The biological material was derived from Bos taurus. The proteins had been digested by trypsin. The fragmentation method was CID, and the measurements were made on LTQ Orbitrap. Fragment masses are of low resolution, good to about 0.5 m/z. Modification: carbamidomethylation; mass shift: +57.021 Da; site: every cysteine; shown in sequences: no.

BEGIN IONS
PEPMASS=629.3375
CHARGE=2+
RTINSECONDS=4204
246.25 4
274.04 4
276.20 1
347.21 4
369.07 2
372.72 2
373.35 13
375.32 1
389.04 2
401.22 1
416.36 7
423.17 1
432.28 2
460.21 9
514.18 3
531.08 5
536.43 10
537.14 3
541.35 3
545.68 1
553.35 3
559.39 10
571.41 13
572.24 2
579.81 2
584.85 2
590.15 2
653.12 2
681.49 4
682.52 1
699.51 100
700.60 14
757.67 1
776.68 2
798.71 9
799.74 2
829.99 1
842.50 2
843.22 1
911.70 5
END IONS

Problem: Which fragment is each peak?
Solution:
347.21,b3
416.36,y3
460.21,b4
536.43,y9++
541.35,b5-H2O
559.39,b5
681.49,y6-H2O
699.51,y6
700.60,y6 iso1
798.71,y7
799.74,y7 iso1
842.50,b8
911.70,y8

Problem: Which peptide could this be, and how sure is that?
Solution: ADCLVPGEIRK 99%

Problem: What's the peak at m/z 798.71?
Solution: The peak at m/z 798.71 is assigned to y7, which represents the last 7 residues (VPGEIRK), charge 1+.

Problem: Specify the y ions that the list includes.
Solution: y3, y6, y7, y8 and y9.

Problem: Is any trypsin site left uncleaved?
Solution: The missed-cleavage count is 1, with no cut after R10.

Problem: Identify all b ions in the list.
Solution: b3, b4, b5 and b8.